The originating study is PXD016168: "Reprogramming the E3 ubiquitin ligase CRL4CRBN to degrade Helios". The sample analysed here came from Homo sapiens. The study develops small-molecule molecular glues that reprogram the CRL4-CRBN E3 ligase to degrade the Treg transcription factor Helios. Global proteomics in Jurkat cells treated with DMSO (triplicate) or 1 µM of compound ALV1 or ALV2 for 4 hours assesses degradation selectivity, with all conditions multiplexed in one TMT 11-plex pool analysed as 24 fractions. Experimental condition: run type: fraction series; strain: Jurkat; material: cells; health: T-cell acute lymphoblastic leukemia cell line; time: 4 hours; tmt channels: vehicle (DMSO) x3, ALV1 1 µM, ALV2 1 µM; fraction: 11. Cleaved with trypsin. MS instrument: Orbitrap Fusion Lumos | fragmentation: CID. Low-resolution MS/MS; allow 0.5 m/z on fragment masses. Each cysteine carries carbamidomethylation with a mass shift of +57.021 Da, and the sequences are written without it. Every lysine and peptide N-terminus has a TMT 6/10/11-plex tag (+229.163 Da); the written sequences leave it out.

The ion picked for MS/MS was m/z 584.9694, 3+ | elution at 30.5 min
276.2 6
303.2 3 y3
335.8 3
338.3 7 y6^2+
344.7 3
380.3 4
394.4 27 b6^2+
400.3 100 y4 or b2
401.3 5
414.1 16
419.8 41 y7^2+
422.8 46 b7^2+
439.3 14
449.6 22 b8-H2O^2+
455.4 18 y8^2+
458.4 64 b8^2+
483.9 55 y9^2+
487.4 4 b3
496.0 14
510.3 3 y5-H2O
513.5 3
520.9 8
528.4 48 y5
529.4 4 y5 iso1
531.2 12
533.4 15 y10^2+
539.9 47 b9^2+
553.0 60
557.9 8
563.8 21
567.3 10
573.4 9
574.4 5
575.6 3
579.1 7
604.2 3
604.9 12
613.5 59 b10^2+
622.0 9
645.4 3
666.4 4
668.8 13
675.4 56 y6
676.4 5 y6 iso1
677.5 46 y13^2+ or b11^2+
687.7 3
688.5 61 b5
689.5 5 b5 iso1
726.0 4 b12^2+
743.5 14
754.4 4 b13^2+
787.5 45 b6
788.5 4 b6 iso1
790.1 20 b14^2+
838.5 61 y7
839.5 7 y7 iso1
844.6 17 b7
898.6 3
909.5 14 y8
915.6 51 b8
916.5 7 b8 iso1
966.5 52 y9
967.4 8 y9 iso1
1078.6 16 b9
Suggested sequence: AVSSNVGAYM[+15.9949]QPGAR
Confidence in the match: almost certain
Mods: oxidation on M10 | Formula: C71[13C]4H122N21[15N]O24S | Error: +2.1 ppm | Share of listed intensity explained: 79% | Cleavages seen: 10 of 14 | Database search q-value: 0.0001 | Protein match: Tuftelin-interacting protein 11 (TFIP11, Q9UBB9) | Protein's organism: Homo sapiens | Neutral mass: 1751.886 Da | Residues the ladder does not order: A1-S3, S4-N5, Q11-P12